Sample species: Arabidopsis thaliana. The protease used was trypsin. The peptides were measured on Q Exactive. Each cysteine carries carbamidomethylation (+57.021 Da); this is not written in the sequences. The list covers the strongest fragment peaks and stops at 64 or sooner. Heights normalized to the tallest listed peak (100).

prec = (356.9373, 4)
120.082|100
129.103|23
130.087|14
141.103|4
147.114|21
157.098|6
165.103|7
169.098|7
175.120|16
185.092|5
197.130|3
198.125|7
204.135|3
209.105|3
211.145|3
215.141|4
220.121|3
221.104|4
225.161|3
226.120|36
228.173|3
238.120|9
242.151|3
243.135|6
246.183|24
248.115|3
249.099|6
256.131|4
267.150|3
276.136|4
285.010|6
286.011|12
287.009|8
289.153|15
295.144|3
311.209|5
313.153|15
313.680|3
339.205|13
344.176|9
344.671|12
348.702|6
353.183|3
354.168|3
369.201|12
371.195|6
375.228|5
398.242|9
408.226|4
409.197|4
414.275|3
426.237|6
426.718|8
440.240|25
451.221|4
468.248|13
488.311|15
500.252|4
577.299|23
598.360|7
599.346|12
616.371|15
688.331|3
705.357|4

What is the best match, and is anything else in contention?
SPAGLFFQHAGHR
ID confidence: 99%

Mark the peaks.
175.120 = y1 | 369.201 = y3 | 440.240 = y4 | 577.299 = y5 | 289.153 = y5^2 | 705.357 = y6 | 353.183 = y6^2 | 426.718 = y7^2 | 500.252 = y8^2 | 185.092 = b2 | 256.131 = b3 | 313.153 = b4 | 426.237 = b5 | 688.331 = y6-NH3 | 344.671 = y6-NH3^2 | 238.120 = b3-H2O | 295.144 = b4-H2O | 408.226 = b5-H2O | 157.098 = a2 | 398.242 = a5 | 141.103 = int(PA-CO) | 169.098 = int(PA) | 209.105 = int(HA) | 226.120 = int(PAG) | 242.151 = int(AGL) | 276.136 = int(FQ) | 339.205 = int(PAGL) | 120.082 = imm(F)

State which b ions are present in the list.
b2, b3, b4 and b5.

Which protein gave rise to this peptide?
WD-40 repeat-containing protein MSI4 (MSI4, O22607), residues 429 to 441.

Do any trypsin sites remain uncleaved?
None.

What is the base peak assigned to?
m/z 120.082 represents imm(F), namely the immonium ion of phenylalanine.